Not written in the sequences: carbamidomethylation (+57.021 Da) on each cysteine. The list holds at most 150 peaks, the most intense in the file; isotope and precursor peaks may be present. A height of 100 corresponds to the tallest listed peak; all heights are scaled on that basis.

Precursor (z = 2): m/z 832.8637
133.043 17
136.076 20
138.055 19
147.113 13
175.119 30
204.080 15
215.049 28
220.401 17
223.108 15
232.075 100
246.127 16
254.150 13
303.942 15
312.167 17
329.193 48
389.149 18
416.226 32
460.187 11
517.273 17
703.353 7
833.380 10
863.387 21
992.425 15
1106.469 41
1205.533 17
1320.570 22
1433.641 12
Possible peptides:
1. ACIDVNECWTSPGR - 99%
Modified residues: only the fixed ones
Chemical formula: C68H105N21O24S2
Monoisotopic mass: 1663.7083 Da
From protein: Fibulin-2 (FBLN2, F6YCN2)
Organism: Equus caballus
Measured neutral mass: 1663.713 Da
Fragment annotation: {"133.04": "imm. C(cam)", "175.12": "y1", "204.08": "a2", "232.08": "b2", "312.17": "y3-NH3", "329.19": "y3", "389.15": "int CID", "416.23": "y4", "460.19": "b4", "517.27": "y5", "703.35": "y6", "863.39": "y7", "992.43": "y8", "1106.47": "y9", "1205.53": "y10", "1320.57": "y11", "1433.64": "y12"}

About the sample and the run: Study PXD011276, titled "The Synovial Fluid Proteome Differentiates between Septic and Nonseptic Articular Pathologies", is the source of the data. Source organism: Equus caballus. Synovial fluid treated with hyaluronidase, low-abundance proteins enriched with ProteoMiner beads, on-bead trypsin digestion with RapiGest; nano-LC C18 2 h gradient, Q Exactive HF positive DDA top12 HCD; Progenesis QI label-free quantification. Experimental condition: material: synovial fluid; health: osteochondrosis; extract: ProteoMiner low-abundance protein enrichment, on-bead tryptic digest. The digestion used trypsin.